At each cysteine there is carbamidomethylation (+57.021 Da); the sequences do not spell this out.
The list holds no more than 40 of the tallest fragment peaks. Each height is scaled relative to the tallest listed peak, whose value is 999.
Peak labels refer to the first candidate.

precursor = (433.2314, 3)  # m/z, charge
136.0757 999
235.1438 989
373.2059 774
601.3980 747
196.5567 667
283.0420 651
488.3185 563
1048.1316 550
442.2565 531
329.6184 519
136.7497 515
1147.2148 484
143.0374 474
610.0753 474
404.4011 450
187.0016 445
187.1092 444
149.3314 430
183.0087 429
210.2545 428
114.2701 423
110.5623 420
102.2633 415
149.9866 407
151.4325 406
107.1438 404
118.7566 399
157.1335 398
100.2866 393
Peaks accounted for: y3^2 at 187.1092, y3 at 373.2059
Call: AHLFDVELPEK
How sure: 0.60
Measured neutral mass: 1296.672 Da

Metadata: The sample was sourced from Sparus aurata. Sample details: material: liver; trial: overcrowding; time: 54 days. The digesting enzyme was trypsin. Spectra were acquired on Q Exactive.